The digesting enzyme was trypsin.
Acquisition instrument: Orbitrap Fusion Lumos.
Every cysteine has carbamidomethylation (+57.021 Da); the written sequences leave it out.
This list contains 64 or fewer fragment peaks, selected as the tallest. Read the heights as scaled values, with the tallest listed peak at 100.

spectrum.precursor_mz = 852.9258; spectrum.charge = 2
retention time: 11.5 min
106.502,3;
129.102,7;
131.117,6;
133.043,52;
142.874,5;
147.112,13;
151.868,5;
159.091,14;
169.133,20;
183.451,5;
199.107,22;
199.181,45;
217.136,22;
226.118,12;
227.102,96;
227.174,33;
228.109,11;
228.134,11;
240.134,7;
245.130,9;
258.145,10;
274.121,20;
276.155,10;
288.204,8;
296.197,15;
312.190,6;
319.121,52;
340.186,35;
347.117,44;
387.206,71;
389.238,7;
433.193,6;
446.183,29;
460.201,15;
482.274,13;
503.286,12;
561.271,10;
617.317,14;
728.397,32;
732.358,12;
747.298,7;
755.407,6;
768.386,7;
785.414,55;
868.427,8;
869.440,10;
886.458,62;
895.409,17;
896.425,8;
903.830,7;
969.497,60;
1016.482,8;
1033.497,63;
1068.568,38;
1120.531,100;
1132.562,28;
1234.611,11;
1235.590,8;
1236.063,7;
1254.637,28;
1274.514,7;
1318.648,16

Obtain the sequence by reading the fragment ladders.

A precursor at m/z 852.9258 with charge 2+ means a neutral mass of 1703.837 Da.

Reading the y ions from the C-terminus, with water plus a proton (19.018) as the start:
y1 147.112: +128.094 = K
y2 276.155: +129.043 = E
y3 389.238: +113.083 = L/I
y4 503.286: +114.048 = N
y6 728.397: +225.111 = perhaps P + Q (order unknown)
y7 785.414: +57.017 = G
y8 886.458: +101.044 = T
y9 1033.497: +147.039 = M(+15.99)
y10 1132.562: +99.065 = V
y11 1318.648: +186.086 = W
The gap from the last y ion to the whole peptide (MH+) is 386.20, which corresponds to a gap (residues unknown)

Starting from a proton (1.007), the b series reads from the N-terminus:
b2 227.174: +226.167 = maybe L/I + L/I
b3 387.206: +160.032 = C(+57.02)

What the steps support is <gap 226.167>CWVM(+15.99)TG<gap 225.111>NLEK; they leave the rest open. I and L are not distinguished.

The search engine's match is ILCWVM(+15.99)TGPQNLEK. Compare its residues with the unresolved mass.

IL accounts for the 226.167 gap (calc. 226.168).
PQ accounts for the 225.111 gap (calc. 225.111).
Whole peptide: calculated 1703.837 Da, measured 1703.837.

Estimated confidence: confident, 99%
Explained peaks: {"y1-H2O": 129.102, "immonium C(cam)": 133.043, "y1": 147.112, "immonium W": 159.091, "a2": 199.181, "b2": 227.174, "y2-H2O": 258.145, "y2": 276.155, "b3": 387.206, "y3": 389.238, "internal CWV": 446.183, "internal LCW": 460.201, "y4": 503.286, "y6": 728.397, "y7-NH3": 768.386, "y7": 785.414, "y8-NH3": 869.440, "y8": 886.458, "y9-CH4SO": 969.497, "y9": 1033.497, "y10-CH4SO": 1068.568, "y10": 1132.562, "y11-CH4SO": 1254.637, "y11": 1318.648}